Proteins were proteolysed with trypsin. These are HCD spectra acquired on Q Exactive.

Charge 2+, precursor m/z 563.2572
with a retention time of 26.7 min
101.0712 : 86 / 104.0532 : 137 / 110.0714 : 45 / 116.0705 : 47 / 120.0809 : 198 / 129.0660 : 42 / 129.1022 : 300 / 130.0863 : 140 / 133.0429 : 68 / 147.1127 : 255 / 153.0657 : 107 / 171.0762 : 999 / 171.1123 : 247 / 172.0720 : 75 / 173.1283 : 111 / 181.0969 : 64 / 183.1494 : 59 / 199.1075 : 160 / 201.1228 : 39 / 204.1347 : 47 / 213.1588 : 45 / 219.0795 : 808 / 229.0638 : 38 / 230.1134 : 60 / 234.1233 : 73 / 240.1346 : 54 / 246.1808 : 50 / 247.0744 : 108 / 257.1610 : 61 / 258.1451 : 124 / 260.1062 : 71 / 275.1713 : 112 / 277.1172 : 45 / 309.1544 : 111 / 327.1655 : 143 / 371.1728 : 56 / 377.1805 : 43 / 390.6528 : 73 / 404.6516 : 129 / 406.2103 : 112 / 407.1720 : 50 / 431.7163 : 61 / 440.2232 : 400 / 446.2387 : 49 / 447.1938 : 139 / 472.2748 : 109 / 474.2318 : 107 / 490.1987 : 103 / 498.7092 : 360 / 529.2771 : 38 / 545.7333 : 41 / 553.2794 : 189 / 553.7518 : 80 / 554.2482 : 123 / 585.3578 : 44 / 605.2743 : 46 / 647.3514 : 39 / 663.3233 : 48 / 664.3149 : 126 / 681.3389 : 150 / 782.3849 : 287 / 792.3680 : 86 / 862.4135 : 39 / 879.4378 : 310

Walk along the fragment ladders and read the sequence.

For precursor m/z 563.2572 and charge 2+: neutral mass 1124.500 Da.

y ladder, read from the C-terminal end, beginning with water plus a proton (19.018):
y1 147.1127: +128.0949 = K
y2 275.1713: +128.0586 = Q
y3 406.2103: +131.0390 = M
y4 553.2794: +147.0691 = F
y5 681.3389: +128.0595 = Q
y6 782.3849: +101.0460 = T
y7 879.4378: +97.0529 = P
How far from the last y ion to MH+? 246.07 = a gap that could be D + M

What the steps support is {246.07}PTQFMQK; they leave the rest open.

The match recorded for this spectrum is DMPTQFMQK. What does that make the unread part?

The gap of 246.07 is DM, calculated 246.067.
Calculated mass 1124.499 Da; observed 1124.500 Da.

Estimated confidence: firm, 99%
Peak identities: 101.0712 is Imm-Q, 104.0532 is Imm-M, 120.0809 is Imm-F, 129.1022 is y1-H2O, 130.0863 is y1-NH3, 147.1127 is y1, 171.1123 is internal-PT-CO, 181.0969 is internal-PT-H2O, 199.1075 is internal-PT, 219.0795 is a2, 229.0638 is b2-H2O, 230.1134 is internal-TQ, 247.0744 is b2, 257.1610 is y2-H2O, 258.1451 is y2-NH3, 260.1062 is internal-MQ, 275.1713 is y2, 309.1544 is internal-PTQ-H2O, 327.1655 is internal-PTQ, 377.1805 is internal-TQF, 406.2103 is y3, 407.1720 is internal-QFM, 440.2232 is y7 2+, 474.2318 is internal-PTQF, 553.2794 is y4, 554.2482 is precursor-H2O 2+, 605.2743 is internal-PTQFM, 664.3149 is y5-NH3, 681.3389 is y5, 782.3849 is y6, 862.4135 is y7-NH3, 879.4378 is y7